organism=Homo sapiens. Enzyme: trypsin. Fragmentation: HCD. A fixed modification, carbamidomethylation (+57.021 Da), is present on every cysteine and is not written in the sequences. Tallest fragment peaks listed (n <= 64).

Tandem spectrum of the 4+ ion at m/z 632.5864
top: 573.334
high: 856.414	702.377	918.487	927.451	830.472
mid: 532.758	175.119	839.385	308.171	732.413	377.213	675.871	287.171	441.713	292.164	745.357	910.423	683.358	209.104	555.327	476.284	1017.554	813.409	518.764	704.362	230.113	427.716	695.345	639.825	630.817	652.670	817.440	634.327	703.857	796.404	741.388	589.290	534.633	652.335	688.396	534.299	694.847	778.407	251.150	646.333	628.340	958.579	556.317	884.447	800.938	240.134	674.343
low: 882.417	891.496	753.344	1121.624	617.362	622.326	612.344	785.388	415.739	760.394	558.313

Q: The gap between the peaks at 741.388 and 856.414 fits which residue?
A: Measured gap 115.026 versus residue mass 115.027: a match to aspartate (D).

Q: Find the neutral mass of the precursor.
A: 2526.316 Da, from (m/z − 1.00728) × 4.

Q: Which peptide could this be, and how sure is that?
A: [Carbamyl]-RLLEGEDAHLTQYKKEPVTTR
Certainty: very strong, 99%

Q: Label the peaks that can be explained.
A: y1 (175.119), y3 (377.213), y4 (476.284), y5 (573.334), y5^2 (287.171), y6 (702.377), y7 (830.472), y7^2 (415.739), y9 (1121.624), y11^2 (675.871), y12^2 (732.413), y13^2 (800.938), y13^3 (534.299), b4 (555.327), b5 (612.344), b6 (741.388), b7 (856.414), b8 (927.451), b9^2 (532.758), b11^2 (639.825), b12^2 (703.857), b13^2 (785.388), b16^3 (652.335), b7-NH3 (839.385), b8-NH3 (910.423), b11-H2O^2 (630.817), b12-H2O^2 (694.847), b12-NH3^2 (695.345), internal AH (209.104), internal TQ (230.113), internal HL (251.150), internal YK (292.164), y13^3 13C (534.633), b16^3 13C (652.670), b12^2 13C (704.362)

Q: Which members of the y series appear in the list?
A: y1, y3, y4, y5, y6, y7, y9, y11, y12 and y13.

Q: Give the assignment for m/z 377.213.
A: m/z: 377.213 | Ion: y3 | Description: the last 3 residues (TTR), charge 1+